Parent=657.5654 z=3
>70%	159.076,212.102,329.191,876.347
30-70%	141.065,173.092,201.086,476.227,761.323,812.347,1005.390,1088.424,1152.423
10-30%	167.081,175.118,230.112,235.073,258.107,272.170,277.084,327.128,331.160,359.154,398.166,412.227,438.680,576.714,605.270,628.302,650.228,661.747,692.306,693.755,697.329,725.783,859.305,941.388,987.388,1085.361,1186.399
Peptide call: ASAEGASM[+15.9949]M[+15.9949]EDS[+79.9663]SEM[+15.9949]GPR (very likely, 95%)
Mods: oxidation on M8, oxidation on M9, phosphorylation on S12 and oxidation on M15
Neutral mass: 1969.674 Da
Fragment annotation: 175.118 [y1], 272.170 [y2], 329.191 [y3], 476.227 [y4], 605.270 [y5], 692.306 [y6], 859.305 [y7], 159.076 [b2], 230.112 [b3], 359.154 [b4], 412.227 [y4-CH4SO], 628.302 [y6-CH4SO], 761.323 [y7-H3PO4], 876.347 [y8-H3PO4], 438.680 [y8-H3PO4(2+)], 1005.390 [y9-H3PO4], 1085.361 [y9-H2O], 1152.423 [y10-H3PO4], 1186.399 [y10-CH4SO], 576.714 [y10-H3PO4(2+)], 650.228 [y11-H3PO4(2+)], 693.755 [y12-H3PO4(2+)], 141.065 [b2-H2O], 212.102 [b3-H2O], 398.166 [b5-H2O], 331.160 [a4], 173.092 [internal AE-CO], 201.086 [internal AE], 235.073 [internal SM[+15.9949]], 258.107 [internal AEG], 277.084 [internal M[+15.9949]E]

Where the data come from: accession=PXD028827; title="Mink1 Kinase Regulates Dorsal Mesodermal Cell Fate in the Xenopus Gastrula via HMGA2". The sample under study is from Xenopus tropicalis. Recorded for this sample: material: whole embryo lysate, soluble fraction; genotype: mink1 crispant; treatment: Cas9 with mink1 sgRNA injection; time: stage 12. The experiment used LTQ Orbitrap Elite as its mass spectrometer.